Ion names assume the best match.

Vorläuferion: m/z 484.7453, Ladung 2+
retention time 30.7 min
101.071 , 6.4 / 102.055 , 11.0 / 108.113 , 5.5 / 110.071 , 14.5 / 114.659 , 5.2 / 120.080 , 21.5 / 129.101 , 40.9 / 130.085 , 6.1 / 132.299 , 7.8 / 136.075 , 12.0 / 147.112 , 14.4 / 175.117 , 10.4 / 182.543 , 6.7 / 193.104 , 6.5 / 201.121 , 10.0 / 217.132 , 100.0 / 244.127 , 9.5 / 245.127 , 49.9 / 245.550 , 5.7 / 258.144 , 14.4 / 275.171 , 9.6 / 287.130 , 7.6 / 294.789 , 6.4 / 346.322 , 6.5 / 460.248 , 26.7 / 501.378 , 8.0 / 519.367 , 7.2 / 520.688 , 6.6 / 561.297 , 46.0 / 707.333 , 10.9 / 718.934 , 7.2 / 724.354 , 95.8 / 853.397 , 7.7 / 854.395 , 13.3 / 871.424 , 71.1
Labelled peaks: 101.07 imm(Q); 120.08 imm(F); 129.10 y1-H2O; 130.09 y1-NH3; 136.08 imm(Y); 147.11 y1; 217.13 a2; 245.13 b2; 258.14 y2-NH3; 275.17 y2; 460.25 y4; 561.30 y5; 707.33 y6-NH3; 724.35 y6; 854.40 y7-NH3; 871.42 y7
Proposed sequence: PFYTGQQK
Confidence in the match: 0.99
Chemical formula: C45H65N11O13
Precursor mass error: -0.3 ppm
Explained intensity: 78%
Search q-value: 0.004
Protein: Large ribosomal subunit protein bL31 (rpmE, A0ABX6JH68)
Protein positions: 41-48
Protein's organism: Blautia producta
Cleavage: one end was not made by the enzyme
Order taken from the database: G5-Q6

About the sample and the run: Origin (species): Blautia producta ATCC 27340 = DSM 2950. Proteolytic enzyme: trypsin. Fragmentation was carried out by HCD.